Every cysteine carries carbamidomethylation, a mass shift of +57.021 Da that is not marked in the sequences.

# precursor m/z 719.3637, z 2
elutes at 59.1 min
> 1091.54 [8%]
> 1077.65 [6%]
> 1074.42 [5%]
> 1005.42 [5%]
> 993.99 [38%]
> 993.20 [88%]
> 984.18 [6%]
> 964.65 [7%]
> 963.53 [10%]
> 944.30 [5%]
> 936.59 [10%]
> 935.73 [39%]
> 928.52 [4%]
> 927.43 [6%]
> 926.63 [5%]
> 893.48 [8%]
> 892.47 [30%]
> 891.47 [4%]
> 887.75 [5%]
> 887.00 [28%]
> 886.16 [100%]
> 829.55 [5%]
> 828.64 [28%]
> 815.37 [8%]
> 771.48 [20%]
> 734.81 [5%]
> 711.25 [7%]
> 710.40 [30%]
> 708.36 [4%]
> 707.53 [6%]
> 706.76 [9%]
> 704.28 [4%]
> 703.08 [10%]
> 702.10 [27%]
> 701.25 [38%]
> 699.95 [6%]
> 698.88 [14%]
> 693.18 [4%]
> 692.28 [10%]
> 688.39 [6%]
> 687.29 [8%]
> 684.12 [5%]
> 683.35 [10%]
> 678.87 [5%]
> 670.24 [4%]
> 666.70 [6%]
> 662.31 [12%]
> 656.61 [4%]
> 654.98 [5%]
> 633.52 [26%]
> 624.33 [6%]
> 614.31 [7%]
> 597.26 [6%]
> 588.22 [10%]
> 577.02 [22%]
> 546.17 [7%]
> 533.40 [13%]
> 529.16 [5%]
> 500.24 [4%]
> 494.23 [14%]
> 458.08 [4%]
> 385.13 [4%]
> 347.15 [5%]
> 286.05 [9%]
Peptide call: GDSTNAGDLLFTVK [90%]
PTMs: none
Molecular formula: C62H100N16O23
Calculated monoisotopic mass: 1436.7147 Da
Explained intensity: 26%
Bond coverage: 6 of 13
Observed mass: 1436.713 Da
Fragment matches: b8-NH3 at 701.25, parent-H2O(2+) at 710.40, y8 at 892.47, y12(2+) at 633.52, y4 at 494.23, y9 at 963.53, y8 isotope at 893.48, b11 at 1091.54, b6 at 546.17, y9 isotope at 964.65, b10-NH3 at 927.43, y10 at 1077.65, b6-NH3 at 529.16, b10 at 944.30, y3 at 347.15, b11-NH3 at 1074.42, b10-NH3 isotope at 928.52, b5-NH3 at 458.08

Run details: Enzymatic digestion was performed using trypsin. The method of fragmentation was CID. The fragment scans are low resolution (about ±0.5 m/z).